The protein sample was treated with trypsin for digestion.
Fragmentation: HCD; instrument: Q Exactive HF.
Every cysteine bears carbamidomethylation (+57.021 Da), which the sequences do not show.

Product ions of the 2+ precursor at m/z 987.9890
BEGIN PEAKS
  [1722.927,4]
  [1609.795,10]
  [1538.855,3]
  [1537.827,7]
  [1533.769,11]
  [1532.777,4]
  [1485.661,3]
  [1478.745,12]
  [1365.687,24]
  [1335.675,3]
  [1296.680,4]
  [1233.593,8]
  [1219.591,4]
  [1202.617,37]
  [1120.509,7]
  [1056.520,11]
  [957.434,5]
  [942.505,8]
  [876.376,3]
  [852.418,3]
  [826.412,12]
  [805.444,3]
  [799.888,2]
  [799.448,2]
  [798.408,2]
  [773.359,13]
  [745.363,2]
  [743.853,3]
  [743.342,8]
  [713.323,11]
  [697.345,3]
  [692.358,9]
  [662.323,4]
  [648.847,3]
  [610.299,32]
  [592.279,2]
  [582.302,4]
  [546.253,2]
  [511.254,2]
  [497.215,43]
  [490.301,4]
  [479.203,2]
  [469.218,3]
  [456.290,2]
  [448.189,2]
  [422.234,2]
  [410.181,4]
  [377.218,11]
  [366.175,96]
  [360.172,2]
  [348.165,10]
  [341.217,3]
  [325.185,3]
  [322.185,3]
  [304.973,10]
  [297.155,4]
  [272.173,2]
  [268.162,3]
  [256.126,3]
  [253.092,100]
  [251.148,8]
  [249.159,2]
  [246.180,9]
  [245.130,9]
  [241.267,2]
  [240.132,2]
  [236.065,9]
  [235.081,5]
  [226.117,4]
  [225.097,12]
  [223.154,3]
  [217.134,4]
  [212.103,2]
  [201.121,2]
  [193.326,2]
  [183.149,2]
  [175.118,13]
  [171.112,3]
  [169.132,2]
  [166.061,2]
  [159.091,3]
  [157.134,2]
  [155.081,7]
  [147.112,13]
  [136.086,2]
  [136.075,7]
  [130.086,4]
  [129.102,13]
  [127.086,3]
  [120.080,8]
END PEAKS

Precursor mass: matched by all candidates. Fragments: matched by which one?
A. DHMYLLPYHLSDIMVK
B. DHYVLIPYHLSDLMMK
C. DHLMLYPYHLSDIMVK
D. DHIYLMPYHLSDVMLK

Answer: C
Count of matched b and y ions: 14 for A, 3 for B, 19 for C and 13 for D.

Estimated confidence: confident, 99%
Ions assigned: y1 147.112; y2 246.180; y3 377.218; y4 490.301; y6 692.358; y7 805.444; y8 942.505; y10 1202.617; y11 1365.687; y12 1478.745; y13 1609.795; b2 253.092; b3 366.175; b4 497.215; b5 610.299; b6 773.359; b12 1485.661; b12^2+ 743.342; b13^2+ 799.888; y1-18 129.102; y1-17 130.086; b2-18 235.081; b3-18 348.165; b4-18 479.203; b5-18 592.279; a2 225.097; a4 469.218; a5 582.302; a6 745.363; internal LS 201.121; internal LM-28 217.134; internal HL-28 223.154; internal LM 245.130; internal HL 251.148; internal PYHLSD 713.323; Y immonium 136.075